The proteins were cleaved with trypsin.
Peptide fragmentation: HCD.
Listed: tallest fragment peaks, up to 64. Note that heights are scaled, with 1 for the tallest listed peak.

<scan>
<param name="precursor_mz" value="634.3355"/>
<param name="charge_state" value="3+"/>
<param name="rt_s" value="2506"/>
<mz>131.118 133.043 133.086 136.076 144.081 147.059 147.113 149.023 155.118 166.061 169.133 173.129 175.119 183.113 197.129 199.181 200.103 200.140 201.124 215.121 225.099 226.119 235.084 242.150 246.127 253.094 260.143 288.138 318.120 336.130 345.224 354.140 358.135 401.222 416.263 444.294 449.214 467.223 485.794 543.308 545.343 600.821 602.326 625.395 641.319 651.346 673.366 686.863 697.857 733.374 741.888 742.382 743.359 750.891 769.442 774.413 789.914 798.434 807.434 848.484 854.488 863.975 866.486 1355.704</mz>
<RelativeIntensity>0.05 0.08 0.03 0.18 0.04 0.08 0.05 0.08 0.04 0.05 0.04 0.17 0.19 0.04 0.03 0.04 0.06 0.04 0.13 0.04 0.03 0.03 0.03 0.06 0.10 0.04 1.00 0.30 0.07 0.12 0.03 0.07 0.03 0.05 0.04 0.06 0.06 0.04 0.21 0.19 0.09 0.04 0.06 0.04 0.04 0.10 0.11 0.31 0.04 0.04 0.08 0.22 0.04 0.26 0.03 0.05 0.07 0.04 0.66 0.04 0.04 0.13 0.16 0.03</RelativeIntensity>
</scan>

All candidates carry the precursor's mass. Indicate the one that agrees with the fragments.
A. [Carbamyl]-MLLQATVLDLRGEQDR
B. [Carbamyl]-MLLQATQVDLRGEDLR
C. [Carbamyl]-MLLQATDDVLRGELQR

Best fit: C

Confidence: almost certain
What each peak is:
a1 147.059
y1 175.119
int(QA) 200.103
int(LQ) 242.150
a2 260.143
b2 288.138
b3 401.222
y3 416.263
y8(2+) 485.794
y9(2+) 543.308
y10(2+) 600.821
y5 602.326
y11(2+) 651.346
y12(2+) 686.863
y13-H2O(2+) 741.888
y13-NH3(2+) 742.382
y13(2+) 750.891
y14-H2O(2+) 798.434
y14(2+) 807.434
y7-NH3 854.488
y15(2+) 863.975
y12-NH3 1355.704